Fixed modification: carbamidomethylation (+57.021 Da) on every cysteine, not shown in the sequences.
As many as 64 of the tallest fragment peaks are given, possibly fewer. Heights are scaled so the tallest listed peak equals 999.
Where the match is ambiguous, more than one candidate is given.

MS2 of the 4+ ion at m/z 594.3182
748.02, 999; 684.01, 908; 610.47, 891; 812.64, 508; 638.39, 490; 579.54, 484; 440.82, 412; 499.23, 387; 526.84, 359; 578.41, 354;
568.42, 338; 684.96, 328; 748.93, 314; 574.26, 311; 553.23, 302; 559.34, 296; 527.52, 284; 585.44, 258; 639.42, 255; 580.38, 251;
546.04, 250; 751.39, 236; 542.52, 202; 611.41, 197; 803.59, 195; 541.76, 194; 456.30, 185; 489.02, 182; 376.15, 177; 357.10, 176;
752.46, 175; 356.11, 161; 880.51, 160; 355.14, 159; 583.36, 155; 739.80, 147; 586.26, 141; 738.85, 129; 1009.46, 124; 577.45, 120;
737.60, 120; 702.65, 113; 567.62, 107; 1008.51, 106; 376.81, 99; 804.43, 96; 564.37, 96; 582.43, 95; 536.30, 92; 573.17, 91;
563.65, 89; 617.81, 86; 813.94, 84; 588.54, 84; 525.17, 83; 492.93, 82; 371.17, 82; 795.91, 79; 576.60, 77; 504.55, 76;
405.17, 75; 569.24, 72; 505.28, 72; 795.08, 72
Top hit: IPNSIILEQFENPANPIAHEK
Probability: 90%
Other contenders: none
Mods: none
Formula: C107H168N28O33
Monoisotopic mass: 2373.2329 Da
Mass error: +4.6 ppm
Intensity explained: 40%
Bond coverage: 8 of 20
Precursor neutral mass: 2373.244 Da
Stretches of unproven order: I1-I5, N12-A14, N15-K21
Peaks accounted for: 405.17 (y7++) | 546.04 (y10++) | 610.47 (y11++) | 684.01 (y12++) | 748.02 (y13++) | 499.23 (y13+++) | 812.64 (y14++) | 525.17 (b5) | 638.39 (b6) | 751.39 (b7) | 880.51 (b8) | 1008.51 (b9) | 578.41 (b10++) | 639.42 (b6 M+1)

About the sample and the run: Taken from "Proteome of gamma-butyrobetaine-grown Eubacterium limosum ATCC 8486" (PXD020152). Origin (species): Eubacterium limosum. Protease for the digest: trypsin. Instrument for these spectra: Orbitrap Fusion. Fragment m/z values are accurate only to about 0.5.